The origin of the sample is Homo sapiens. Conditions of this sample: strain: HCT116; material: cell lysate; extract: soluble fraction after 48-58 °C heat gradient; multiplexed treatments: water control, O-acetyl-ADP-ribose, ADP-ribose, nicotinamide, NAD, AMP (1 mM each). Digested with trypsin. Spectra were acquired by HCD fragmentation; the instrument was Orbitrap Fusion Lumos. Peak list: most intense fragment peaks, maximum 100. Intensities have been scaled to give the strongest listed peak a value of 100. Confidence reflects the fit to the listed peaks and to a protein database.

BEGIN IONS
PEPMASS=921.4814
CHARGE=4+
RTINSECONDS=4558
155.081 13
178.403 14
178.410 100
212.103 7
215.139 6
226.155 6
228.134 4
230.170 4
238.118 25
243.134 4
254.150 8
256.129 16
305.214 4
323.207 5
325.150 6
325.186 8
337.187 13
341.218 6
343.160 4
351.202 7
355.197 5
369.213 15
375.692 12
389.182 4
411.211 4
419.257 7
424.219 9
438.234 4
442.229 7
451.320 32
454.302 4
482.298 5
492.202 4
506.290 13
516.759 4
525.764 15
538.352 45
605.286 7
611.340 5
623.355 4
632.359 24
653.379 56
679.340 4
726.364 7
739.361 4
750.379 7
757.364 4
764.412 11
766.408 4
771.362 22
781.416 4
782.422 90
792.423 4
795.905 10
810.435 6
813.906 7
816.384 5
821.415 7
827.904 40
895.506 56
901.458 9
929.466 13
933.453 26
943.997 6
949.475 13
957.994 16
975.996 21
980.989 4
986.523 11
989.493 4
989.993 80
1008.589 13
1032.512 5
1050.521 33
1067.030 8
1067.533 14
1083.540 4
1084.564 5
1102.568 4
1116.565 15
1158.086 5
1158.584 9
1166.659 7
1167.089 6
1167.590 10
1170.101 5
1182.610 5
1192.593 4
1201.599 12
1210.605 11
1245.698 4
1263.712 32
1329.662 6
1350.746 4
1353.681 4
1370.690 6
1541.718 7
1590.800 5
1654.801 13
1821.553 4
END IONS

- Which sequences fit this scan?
  [+304.2071]-NSPM[+15.9949]AQTPPC[+57.0215]HLPNIPGVTSPGTLIEDSK[+304.2071] (0.99)

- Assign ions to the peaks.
  451.320 [y1], 538.352 [y2], 653.379 [y3], 782.422 [y4], 895.506 [y5], 1008.589 [y6], 1166.659 [y8], 1263.712 [y9], 632.359 [y9++], 1350.746 [y10], 419.257 [b1], 506.290 [b2], 750.379 [b4], 821.415 [b5], 949.475 [b6], 1050.521 [b7], 1541.718 [b11], 771.362 [b11++], 1654.801 [b12], 827.904 [b12++], 933.453 [b14++], 989.993 [b15++], 1067.030 [b17++], 1116.565 [b18++], 1167.089 [b19++], 1210.605 [b20++], 764.412 [y4-H2O], 1245.698 [y9-H2O], 623.355 [y9-H2O++], 986.523 [b7-CH4SO], 1032.512 [b7-H2O], 1590.800 [b12-CH4SO], 980.989 [b15-H2O++], 1158.086 [b19-H2O++], 1158.584 [b19-NH3++], 1201.599 [b20-H2O++], 1329.662 [b23-NH3++], 155.081 [internal PG], 212.103 [internal PN], 215.139 [internal TL], 228.134 [internal NI], 238.118 [internal PGT-H2O], 243.134 [internal IE], 254.150 [internal PGV], 256.129 [internal PGT], 325.186 [internal LPN], 343.160 [internal TSPG], 355.197 [internal PGVT], 369.213 [internal PGTL], 424.219 [internal QTPP], 442.229 [internal PGVTS], 482.298 [internal PGTLI], 492.202 [internal PPC[+57.0215]H], 605.286 [internal PPC[+57.0215]HL], 611.340 [internal PGTLIE], 305.214 [tag ion], 1067.533 [b17++ iso1], 1167.590 [b19++ iso1]

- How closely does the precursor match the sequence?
  The error is -0.7 ppm, given a calculated m/z of 921.4821.

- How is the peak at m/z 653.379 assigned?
  m/z 653.379 is assigned as y3, that is, the last 3 residues (DSK), charge 1+.

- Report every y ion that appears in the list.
  y1, y2, y3, y4, y5, y6, y8, y9 and y10.

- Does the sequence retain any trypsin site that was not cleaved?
  None present.